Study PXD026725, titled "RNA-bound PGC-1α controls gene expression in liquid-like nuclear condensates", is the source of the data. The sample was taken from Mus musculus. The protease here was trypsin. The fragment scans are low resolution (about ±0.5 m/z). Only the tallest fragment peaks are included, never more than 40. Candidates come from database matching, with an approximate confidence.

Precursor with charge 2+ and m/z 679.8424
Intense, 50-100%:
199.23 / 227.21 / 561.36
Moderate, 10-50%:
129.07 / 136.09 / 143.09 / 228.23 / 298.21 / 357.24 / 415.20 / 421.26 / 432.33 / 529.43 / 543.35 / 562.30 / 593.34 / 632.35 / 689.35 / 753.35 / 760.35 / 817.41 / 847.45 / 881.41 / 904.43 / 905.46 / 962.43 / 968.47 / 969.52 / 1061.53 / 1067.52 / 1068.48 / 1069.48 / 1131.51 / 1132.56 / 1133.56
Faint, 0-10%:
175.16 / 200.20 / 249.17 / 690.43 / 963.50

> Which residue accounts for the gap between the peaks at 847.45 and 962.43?
The gap comes to 114.98. The residue that fits is aspartate (D), residue mass 115.03.

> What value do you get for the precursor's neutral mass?
From (m/z − 1.00728) × 2 we get 1357.670 Da.

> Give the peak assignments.
561.36 (y5), 632.35 (y6 +A), 760.35 (y8 +GA), 847.45 (y9 +S), 962.43 (y10 +D), 1061.53 (y11 +V), 1132.56 (y12 +A), 227.21 (b2 +LL), 298.21 (b3 +A), 129.07 (y1-H2O), 543.35 (y5-H2O), 415.20 (y9-H2O^2), 199.23 (a2), 562.30 (y5 13C), 963.50 (y10 13C), 1133.56 (y12 13C)

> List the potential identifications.
LLAVDSGAAPSDDK, probability 99%

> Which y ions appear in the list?
y5, y6, y8, y9, y10, y11 and y12.